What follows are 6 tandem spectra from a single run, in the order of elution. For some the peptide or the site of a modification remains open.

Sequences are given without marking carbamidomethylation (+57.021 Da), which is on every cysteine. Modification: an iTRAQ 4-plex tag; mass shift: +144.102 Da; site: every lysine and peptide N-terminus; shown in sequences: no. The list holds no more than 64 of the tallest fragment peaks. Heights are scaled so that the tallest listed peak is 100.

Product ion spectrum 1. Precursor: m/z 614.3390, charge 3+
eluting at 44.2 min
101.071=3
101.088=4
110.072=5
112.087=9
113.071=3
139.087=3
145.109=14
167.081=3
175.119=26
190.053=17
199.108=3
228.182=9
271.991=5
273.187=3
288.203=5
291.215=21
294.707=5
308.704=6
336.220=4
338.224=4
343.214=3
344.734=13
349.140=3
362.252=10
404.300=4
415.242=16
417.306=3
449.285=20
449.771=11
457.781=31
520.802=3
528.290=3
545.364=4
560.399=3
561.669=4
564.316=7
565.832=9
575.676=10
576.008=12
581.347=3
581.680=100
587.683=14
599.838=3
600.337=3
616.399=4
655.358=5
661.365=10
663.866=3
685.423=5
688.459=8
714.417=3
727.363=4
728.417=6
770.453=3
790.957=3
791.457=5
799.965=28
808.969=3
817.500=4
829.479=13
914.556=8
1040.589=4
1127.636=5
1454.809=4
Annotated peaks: 175.119 is y1; 288.203 is y2; 560.399 is y3; 688.459 is y4; 344.734 is y4^2; 817.500 is y5; 914.556 is y6; 457.781 is y6^2; 417.306 is b1; 545.364 is b2; 273.187 is b2^2; 616.399 is b3; 308.704 is b3^2; 336.220 is y4-NH3^2; 1040.589 is y8-H3PO4; 520.802 is y8-H3PO4^2; 1127.636 is y9-H3PO4; 564.316 is y9-H3PO4^2; 599.838 is y10-H3PO4^2; 663.866 is y11-H3PO4^2; 685.423 is b4-H2O; 343.214 is b4-H2O^2; 829.479 is b6-H3PO4; 415.242 is b6-H3PO4^2; 528.290 is b8-H3PO4^2; 728.417 is b10-H3PO4^2; 581.680 is prec-H3PO4^3; 101.071 is imm. Q; 112.087 is imm. R-NH3; 145.109 is tag ion; 600.337 is y10-H3PO4^2 isotope
Putative IDs:
  KQASGS(ph)PEQKIR | probable, 95%
Precursor mass error: +1.0 ppm | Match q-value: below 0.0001 | Taxon: Mus musculus

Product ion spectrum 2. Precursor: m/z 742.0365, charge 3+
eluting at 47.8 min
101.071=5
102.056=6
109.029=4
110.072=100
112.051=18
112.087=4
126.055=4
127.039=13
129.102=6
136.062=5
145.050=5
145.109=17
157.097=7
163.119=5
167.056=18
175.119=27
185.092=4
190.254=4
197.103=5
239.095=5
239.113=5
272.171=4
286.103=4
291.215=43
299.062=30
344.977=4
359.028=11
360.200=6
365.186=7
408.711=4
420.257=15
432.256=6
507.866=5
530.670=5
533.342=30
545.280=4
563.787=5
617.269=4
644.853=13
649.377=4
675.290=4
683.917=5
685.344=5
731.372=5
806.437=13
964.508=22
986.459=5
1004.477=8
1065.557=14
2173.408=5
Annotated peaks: 291.215 is y1; 420.257 is y2; 533.342 is y3; 806.437 is y6; 964.508 is y8; 1065.557 is y9; 360.200 is b2; 545.280 is b4; 1004.477 is b9-H2O; 239.113 is int HT; 101.071 is imm. Q; 102.056 is imm. E; 110.072 is imm. H; 145.109 is tag ion
Putative IDs:
  NTQGTTTSSHTSASADIEK | probable, 90%
Precursor mass error: +0.8 ppm | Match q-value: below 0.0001 | Taxon: Mus musculus

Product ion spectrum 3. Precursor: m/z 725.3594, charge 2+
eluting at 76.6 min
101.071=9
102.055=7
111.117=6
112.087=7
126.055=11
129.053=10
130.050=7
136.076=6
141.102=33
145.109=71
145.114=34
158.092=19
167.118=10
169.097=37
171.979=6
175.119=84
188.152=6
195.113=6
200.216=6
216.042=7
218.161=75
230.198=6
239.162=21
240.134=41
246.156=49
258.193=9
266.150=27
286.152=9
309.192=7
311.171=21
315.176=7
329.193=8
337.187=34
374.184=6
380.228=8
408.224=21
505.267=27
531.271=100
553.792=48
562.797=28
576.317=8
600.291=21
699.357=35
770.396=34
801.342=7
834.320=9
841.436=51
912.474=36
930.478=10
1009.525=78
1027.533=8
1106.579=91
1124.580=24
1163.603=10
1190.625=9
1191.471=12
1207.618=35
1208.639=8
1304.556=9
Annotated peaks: 175.119 is y1; 531.271 is y4; 246.156 is b1; 158.092 is y1-NH3; 286.152 is y2-NH3; 600.291 is y5-H3PO4; 699.357 is y6-H3PO4; 770.396 is y7-H3PO4; 841.436 is y8-H3PO4; 912.474 is y9-H3PO4; 1009.525 is y10-H3PO4; 505.267 is y10-H3PO4^2; 1106.579 is y11-H3PO4; 553.792 is y11-H3PO4^2; 218.161 is a1; 141.102 is int PA-CO; 167.118 is int PP-CO; 169.097 is int PA; 195.113 is int PP; 240.134 is int PAA; 266.150 is int PPA; 311.171 is int PAAA; 337.187 is int PPAA; 408.224 is int PPAAA; 101.071 is imm. Q; 112.087 is imm. R-NH3; 145.109 is tag ion
Putative IDs:
  TPPAAAVS(ph)PMQR | confident, 98%
Precursor mass error: +5.1 ppm | Taxon: Mus musculus

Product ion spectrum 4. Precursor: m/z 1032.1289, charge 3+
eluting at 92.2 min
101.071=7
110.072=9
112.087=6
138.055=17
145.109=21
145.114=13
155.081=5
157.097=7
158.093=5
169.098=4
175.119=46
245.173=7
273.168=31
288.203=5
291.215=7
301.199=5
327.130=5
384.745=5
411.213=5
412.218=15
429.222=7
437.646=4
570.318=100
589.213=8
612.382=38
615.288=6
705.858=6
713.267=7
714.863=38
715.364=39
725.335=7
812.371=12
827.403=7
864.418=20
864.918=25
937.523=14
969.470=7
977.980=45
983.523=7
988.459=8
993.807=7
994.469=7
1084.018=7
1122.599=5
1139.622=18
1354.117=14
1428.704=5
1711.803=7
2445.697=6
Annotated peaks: 175.119 is y1; 288.203 is y2; 612.382 is y5; 384.745 is y6^2; 1139.622 is y10; 570.318 is y10^2; 714.863 is y13^2; 864.418 is y16^2; 977.980 is y19^2; 1084.018 is y21^2; 273.168 is b1; 713.267 is b5; 158.093 is y1-NH3; 937.523 is y8-NH3; 1122.599 is y10-NH3; 705.858 is y13-H2O^2; 969.470 is y19-NH3^2; 429.222 is b3-H3PO4; 615.288 is b5-H3PO4; 245.173 is a1; 327.130 is int PDGG; 589.213 is int PSDSSD; 101.071 is imm. Q; 112.087 is imm. R-NH3; 145.109 is tag ion; 715.364 is y13^2 isotope; 864.918 is y16^2 isotope
Putative IDs:
  QSS(ph)GEQSPDGGLPSDSSDGQGERPLNLR | possible, 50%
  QS(ph)SGEQSPDGGLPSDSSDGQGERPLNLR | unlikely, 35%
  anything else | unlikely, 15%
Localization is not certain.
Taxon: Mus musculus

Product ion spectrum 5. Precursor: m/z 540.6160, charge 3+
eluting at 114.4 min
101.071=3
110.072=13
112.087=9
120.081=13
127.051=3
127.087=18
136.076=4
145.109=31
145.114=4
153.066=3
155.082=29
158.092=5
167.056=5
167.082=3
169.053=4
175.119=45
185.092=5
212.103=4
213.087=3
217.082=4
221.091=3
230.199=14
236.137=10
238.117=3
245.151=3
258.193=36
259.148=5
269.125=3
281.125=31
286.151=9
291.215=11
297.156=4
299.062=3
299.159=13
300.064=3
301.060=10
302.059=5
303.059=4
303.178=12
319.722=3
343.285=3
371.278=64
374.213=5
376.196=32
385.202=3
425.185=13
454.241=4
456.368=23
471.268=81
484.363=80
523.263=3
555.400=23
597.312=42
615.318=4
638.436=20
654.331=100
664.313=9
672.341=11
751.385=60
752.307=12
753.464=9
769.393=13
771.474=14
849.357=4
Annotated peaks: 175.119 is y1; 303.178 is y2; 374.213 is y3; 471.268 is y4; 236.137 is y4^2; 752.307 is y7; 849.357 is y8; 425.185 is y8^2; 258.193 is b1; 371.278 is b2; 484.363 is b3; 555.400 is b4; 771.474 is b6; 158.092 is y1-NH3; 286.151 is y2-NH3; 454.241 is y4-NH3; 597.312 is y6-H3PO4; 299.159 is y6-H3PO4^2; 654.331 is y7-H3PO4; 751.385 is y8-H3PO4; 376.196 is y8-H3PO4^2; 638.436 is b5-H2O; 753.464 is b6-H2O; 230.199 is a1; 343.285 is a2; 456.368 is a3; 127.087 is int PG-CO; 155.082 is int PG; 185.092 is int DP-CO; 212.103 is int PGG; 213.087 is int DP; 217.082 is int TD; 297.156 is int PAQ; 101.071 is imm. Q; 112.087 is imm. R-NH3; 145.109 is tag ion
Putative IDs:
  LLLATDPGGS(ph)PAQR | confident, 99%
Precursor mass error: +3.7 ppm | Taxon: Mus musculus

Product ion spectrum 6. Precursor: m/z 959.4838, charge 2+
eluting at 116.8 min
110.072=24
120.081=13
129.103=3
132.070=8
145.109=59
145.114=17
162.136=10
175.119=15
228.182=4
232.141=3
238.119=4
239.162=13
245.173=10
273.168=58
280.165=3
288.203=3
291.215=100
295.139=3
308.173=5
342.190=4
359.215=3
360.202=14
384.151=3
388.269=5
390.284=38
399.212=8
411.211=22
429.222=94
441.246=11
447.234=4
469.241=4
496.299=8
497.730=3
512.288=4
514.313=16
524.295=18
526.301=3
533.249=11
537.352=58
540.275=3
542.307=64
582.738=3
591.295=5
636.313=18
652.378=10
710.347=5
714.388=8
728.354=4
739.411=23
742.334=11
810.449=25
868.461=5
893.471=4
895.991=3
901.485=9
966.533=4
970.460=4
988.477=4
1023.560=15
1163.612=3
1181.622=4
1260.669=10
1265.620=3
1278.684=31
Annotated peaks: 291.215 is y1; 390.284 is y2; 537.352 is y3; 652.378 is y4; 739.411 is y5; 810.449 is y6; 966.533 is y8; 1023.560 is y9; 512.288 is y9^2; 1181.622 is y11; 1278.684 is y12; 273.168 is b1; 360.202 is b2; 1163.612 is y11-H2O; 1260.669 is y12-H2O; 342.190 is b2-H2O; 429.222 is b3-H3PO4; 542.307 is b4-H3PO4; 245.173 is a1; 469.241 is int PGTGGV; 120.081 is imm. F; 145.109 is tag ion
Putative IDs:
  QSS(ph)LPGTGGVASDFVK | probable, 95%
Precursor mass error: +2.2 ppm | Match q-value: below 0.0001 | Taxon: Mus musculus

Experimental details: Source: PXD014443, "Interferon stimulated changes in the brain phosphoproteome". Species sampled: Mus musculus. The study asks how type I interferon (IFN-α) changes protein phosphorylation in the brain. Primary mouse microglia and astrocytes were treated with IFN-α for 0, 5, 15 and 30 min, and cerebella of transgenic GIFN39 mice with brain-targeted IFN-α production were compared with wild-type mice. Conditions were multiplexed with isobaric labels, and peptides were split into phospho-enriched and non-phosphorylated populations with HILIC fractionation. Recorded for this sample: material: primary astrocytes; extract: singly phosphorylated peptides; fraction: 2. The digestion used trypsin. Instrument used: Q Exactive.